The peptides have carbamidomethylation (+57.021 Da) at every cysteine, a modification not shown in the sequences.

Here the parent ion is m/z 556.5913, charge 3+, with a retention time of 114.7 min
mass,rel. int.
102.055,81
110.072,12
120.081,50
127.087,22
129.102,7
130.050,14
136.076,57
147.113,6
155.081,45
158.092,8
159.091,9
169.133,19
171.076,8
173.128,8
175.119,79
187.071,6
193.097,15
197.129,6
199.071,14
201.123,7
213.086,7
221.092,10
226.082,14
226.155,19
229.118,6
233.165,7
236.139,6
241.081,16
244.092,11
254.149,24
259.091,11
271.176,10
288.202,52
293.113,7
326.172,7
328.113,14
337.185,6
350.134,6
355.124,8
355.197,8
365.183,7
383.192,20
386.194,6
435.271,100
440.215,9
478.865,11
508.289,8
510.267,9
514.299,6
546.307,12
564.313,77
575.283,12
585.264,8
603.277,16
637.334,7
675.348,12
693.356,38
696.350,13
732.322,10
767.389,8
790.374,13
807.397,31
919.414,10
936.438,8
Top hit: GPVEGYEENEEFLR, very strong, 99%
Modified residues: none; Elemental formula: C73H106N18O27; Protein match: Multifunctional methyltransferase subunit TRM112-like protein (TRMT112, Q9UI30); Protein's organism: Homo sapiens; Observed mass: 1666.752 Da; Order taken from the database: G1-P2
Fragment matches: 435.271 (y3), 102.055 (imm E), 175.119 (y1), 564.313 (y4), 136.076 (imm Y), 288.202 (y2), 120.081 (imm F), 155.081 (b2), 693.356 (y5), 807.397 (y6), 254.149 (b3), 127.087 (a2), 383.192 (b4), 169.133 (internal PV-CO), 226.155 (a3), 241.081 (internal EE-H2O), 603.277 (b6), 193.097 (internal GY-CO), 226.082 (internal EN-H2O), 790.374 (y6-NH3), 675.348 (y5-H2O), 575.283 (a6), 546.307 (y4-H2O), 259.091 (internal EE), 244.092 (internal EN), 919.414 (y7-NH3), 732.322 (b7), 221.092 (internal GY), 271.176 (y2-NH3), 440.215 (b5), 936.438 (y7), 158.092 (y1-NH3), 585.264 (b6-H2O), 355.197 (a4), 201.123 (internal VE-CO), 365.183 (b4-H2O), 293.113 (internal YE), 326.172 (internal PVE), 187.071 (internal EG), 197.129 (internal PV), 350.134 (internal EGY), 229.118 (internal VE), 236.139 (b3-H2O)

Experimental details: Organism(s): Homo sapiens. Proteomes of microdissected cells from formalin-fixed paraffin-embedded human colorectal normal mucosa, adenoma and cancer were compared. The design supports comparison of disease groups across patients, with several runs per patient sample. Sample conditions: material: colorectal tissue, microdissected cells (FFPE); clinical group: adenoma. The protease here was trypsin. Fragmentation used: HCD.